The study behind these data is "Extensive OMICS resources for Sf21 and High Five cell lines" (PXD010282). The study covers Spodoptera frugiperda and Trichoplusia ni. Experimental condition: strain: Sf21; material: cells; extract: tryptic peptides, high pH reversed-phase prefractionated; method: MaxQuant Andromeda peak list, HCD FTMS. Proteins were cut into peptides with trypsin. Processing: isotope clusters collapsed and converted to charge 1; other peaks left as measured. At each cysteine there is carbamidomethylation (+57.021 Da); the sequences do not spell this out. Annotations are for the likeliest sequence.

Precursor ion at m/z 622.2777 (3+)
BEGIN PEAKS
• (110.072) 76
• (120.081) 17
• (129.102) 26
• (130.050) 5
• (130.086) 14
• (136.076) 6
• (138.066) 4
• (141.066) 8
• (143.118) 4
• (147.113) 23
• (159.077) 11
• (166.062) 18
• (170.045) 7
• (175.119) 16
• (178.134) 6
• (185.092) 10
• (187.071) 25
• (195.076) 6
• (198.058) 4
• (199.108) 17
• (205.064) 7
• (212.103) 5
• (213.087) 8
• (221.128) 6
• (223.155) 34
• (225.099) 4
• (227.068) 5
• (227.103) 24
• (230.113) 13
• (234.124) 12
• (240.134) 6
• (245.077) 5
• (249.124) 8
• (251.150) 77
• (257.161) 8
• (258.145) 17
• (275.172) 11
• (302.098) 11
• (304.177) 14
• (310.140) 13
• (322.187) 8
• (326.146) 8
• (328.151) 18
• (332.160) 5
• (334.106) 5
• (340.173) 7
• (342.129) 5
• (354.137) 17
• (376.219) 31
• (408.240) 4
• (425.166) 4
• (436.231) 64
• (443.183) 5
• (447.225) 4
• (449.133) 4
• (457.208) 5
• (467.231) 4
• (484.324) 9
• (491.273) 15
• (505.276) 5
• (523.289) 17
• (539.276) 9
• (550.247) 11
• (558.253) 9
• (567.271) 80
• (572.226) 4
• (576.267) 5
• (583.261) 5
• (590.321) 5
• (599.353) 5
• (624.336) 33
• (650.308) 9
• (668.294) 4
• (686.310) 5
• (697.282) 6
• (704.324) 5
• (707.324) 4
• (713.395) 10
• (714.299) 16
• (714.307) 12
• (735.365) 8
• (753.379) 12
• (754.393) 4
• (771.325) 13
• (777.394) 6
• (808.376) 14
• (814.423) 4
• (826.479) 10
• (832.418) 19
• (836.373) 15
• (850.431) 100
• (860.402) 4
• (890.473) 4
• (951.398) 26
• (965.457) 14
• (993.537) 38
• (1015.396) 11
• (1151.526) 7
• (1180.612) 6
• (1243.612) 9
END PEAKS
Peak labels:
| m/z | ion |
|---|---|
| 147.113 | y1 |
| 275.172 | y2 |
| 376.219 | y3 |
| 523.289 | y4 |
| 624.336 | y5 |
| 753.379 | y6 |
| 850.431 | y7 |
| 965.457 | y8 |
| 1151.526 | y10 |
| 576.267 | y10(2+) |
| 251.150 | b2 |
| 322.187 | b3 |
| 436.231 | b4 |
| 567.271 | b5 |
| 714.307 | b6 |
| 771.325 | b7 |
| 1015.396 | b9 |
| 129.102 | y1-H2O |
| 130.086 | y1-NH3 |
| 257.161 | y2-H2O |
| 258.145 | y2-NH3 |
| 505.276 | y4-H2O |
| 735.365 | y6-H2O |
| 832.418 | y7-H2O |
| 304.177 | b3-H2O |
| 550.247 | b5-NH3 |
| 650.308 | b6-CH4SO |
| 697.282 | b6-NH3 |
| 836.373 | b8-CH4SO |
| 951.398 | b9-CH4SO |
| 223.155 | a2 |
| 539.276 | a5 |
| 686.310 | a6 |
| 159.077 | int GE-CO |
| 185.092 | int DP-CO |
| 187.071 | int GE |
| 199.108 | int PE-CO |
| 205.064 | int M[+15.9949]G |
| 212.103 | int TQ-H2O |
| 213.087 | int DP |
| 221.128 | int TF-CO |
| 227.068 | int ED-H2O |
| 227.103 | int PE |
| 230.113 | int TQ |
| 245.077 | int ED |
| 249.124 | int TF |
| 302.098 | int GED |
| 310.140 | int PET-H2O |
| 328.151 | int PET |
| 334.106 | int M[+15.9949]GE |
| 342.129 | int EDP |
| 449.133 | int M[+15.9949]GED |
| 704.324 | int PETFTQ |
| 110.072 | H immonium |
| 120.081 | F immonium |
Candidate: HLANMM[+15.9949]GEDPETFTQK
ID confidence: secure
Mods: oxidation on M6
Elemental formula: C78H121N21O28S2
Error: -1.0 ppm